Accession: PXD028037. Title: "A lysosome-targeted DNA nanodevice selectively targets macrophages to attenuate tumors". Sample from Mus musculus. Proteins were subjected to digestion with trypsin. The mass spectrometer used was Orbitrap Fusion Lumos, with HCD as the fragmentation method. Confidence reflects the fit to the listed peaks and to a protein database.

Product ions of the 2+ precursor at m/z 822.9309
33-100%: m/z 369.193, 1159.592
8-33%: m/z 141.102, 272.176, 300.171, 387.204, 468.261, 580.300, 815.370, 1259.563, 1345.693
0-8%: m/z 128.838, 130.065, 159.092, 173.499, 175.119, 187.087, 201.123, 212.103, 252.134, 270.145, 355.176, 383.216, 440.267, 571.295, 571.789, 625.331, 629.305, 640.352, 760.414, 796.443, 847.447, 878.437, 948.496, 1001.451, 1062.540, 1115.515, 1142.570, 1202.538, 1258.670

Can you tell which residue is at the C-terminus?
The residue is arginine (R).

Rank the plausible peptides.
  IWSVPNTSC[+57.0215]VQVVR (0.99)

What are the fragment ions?
159.092 = immonium W, 175.119 = y1, 212.103 = internal PN, 272.176 = a2, 300.171 = b2, 369.193 = b3-H2O, 387.204 = b3, 468.261 = b4-H2O, 571.295 = y10-H2O++, 571.789 = y10-NH3++, 580.300 = y10++, 760.414 = y6, 847.447 = y7, 948.496 = y8, 1062.540 = y9, 1142.570 = y10-NH3, 1159.592 = y10, 1258.670 = y11, 1345.693 = y12

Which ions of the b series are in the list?
b2 and b3.

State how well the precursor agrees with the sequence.
Calculated m/z 822.9300 implies an error of +1.1 ppm.

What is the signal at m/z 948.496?
The signal at m/z 948.496 corresponds to y8, namely the last 8 residues (TSCVQVVR), charge 1+.